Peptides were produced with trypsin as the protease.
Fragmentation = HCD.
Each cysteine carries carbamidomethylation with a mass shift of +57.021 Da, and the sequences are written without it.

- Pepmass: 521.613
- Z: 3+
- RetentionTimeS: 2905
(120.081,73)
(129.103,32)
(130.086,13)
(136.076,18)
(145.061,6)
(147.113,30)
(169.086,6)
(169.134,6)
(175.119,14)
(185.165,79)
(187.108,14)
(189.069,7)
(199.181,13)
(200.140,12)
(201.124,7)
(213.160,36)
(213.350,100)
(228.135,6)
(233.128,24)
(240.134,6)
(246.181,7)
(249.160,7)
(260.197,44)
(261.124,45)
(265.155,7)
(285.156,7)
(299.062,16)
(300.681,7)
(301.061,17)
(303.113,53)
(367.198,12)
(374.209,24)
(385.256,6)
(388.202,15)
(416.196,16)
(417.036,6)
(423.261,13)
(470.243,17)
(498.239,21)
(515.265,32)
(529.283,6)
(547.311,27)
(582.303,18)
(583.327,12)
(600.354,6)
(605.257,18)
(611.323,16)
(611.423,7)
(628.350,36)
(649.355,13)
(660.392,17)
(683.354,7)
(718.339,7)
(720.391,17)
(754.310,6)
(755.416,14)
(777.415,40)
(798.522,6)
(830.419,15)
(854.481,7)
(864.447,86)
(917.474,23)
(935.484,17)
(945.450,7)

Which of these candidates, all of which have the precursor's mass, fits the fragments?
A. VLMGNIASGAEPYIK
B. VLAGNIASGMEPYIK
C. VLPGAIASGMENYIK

VLMGNIASGAEPYIK (A). Ion matches (b and y): 11 for A, 6 for B and 4 for C.

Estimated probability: 0.99
Annotation:
- 129.103: y1-H2O
- 130.086: y1-NH3
- 136.076: imm Y
- 145.061: int(SG)
- 147.113: y1
- 185.165: a2
- 189.069: int(MG)
- 200.140: int(NI-CO)
- 213.160: b2
- 228.135: int(NI)
- 233.128: int(PY-CO)
- 260.197: y2
- 261.124: int(PY)
- 285.156: int(GNI)
- 303.113: int(MGN)
- 374.209: int(PYI)
- 416.196: int(LMGN)
- 423.261: y3
- 498.239: b5-NH3
- 515.265: b5
- 600.354: a6
- 611.323: b6-NH3
- 628.350: b6
- 649.355: y5
- 720.391: y6
- 777.415: y7
- 864.447: y8
- 917.474: y9-H2O
- 935.484: y9